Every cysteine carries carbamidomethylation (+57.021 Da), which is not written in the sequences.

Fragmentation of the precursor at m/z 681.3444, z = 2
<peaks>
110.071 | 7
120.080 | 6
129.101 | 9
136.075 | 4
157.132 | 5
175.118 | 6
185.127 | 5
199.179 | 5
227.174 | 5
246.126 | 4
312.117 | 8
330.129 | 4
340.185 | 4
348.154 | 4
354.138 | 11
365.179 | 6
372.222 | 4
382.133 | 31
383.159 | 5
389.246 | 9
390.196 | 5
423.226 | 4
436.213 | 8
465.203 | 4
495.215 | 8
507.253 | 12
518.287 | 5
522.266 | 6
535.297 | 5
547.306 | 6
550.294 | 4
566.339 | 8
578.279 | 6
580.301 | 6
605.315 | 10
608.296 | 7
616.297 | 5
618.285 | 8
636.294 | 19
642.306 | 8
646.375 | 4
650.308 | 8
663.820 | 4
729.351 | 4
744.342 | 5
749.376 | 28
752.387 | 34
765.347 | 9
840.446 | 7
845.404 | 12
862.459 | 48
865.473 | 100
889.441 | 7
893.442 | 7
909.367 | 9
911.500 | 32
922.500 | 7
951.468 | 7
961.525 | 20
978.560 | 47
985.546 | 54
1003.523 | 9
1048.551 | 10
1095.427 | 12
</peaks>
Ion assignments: {"y2": 365.179, "y3": 436.213, "y4": 507.253, "y5": 636.294, "y6": 749.376, "y7": 862.459, "y8": 961.525, "b3": 330.129, "y1-H2O": 129.101, "y2-NH3": 348.154, "y5-H2O": 618.285, "b3-H2O": 312.117}
Match: EAEAVLIEAAW(+31.99)K - highly likely, 90%
Mods: dioxidation on W11
Molecular formula: C61H96N14O21
Monoisotopic mass: 1360.6874 Da
Cleavages seen: 8 of 11
Precursor neutral mass: 1360.674 Da
Stretches of unproven order: E1-E3, W11-K12

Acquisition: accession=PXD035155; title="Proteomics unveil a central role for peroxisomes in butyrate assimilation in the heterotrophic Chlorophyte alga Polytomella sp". Sample: Polytomella sp. SAG 198.80. Sample conditions: strain: SAG 198.80; material: cells; medium: HAP medium with acetate (1 gC/L); time: exponential growth phase. The protein sample was treated with trypsin for digestion. Acquired on Q Exactive HF.